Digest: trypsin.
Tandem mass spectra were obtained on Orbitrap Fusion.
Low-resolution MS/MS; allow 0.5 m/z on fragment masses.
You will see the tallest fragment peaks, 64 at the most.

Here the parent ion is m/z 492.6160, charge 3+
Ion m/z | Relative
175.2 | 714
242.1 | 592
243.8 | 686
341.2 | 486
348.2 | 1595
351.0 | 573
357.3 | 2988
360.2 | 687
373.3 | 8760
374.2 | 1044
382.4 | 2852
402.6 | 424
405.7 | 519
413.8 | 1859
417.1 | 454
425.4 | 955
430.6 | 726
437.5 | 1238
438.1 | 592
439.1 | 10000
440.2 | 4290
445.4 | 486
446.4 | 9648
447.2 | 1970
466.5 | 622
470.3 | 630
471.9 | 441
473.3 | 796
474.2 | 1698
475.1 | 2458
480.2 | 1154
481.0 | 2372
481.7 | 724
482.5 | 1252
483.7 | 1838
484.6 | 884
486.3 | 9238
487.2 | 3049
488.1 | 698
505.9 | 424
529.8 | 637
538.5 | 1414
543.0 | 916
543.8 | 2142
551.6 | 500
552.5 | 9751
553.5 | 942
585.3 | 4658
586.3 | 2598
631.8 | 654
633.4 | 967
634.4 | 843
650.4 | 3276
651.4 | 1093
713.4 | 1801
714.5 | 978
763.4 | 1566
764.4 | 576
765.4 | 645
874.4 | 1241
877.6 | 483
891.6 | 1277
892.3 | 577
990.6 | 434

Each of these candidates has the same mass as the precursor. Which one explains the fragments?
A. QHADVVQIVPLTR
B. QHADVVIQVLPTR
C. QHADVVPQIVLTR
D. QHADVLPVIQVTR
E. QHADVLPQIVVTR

B, which is QHADVVIQVLPTR.

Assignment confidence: 99%
Fragment ions: 552.5 b10++, 446.4 b8++, 486.3 y4, 373.3 y3, 585.3 y5, 650.4 b6, 487.2 y4 isotope, 357.3 y6++, 382.4 b7++, 413.8 y7++, 713.4 y6, 348.2 y6-H2O++, 763.4 b7, 891.6 b8, 437.5 b8-H2O++, 374.2 y3 isotope, 714.5 y6 isotope, 175.2 y1, 243.8 y4++, 764.4 b7 isotope, 990.6 b9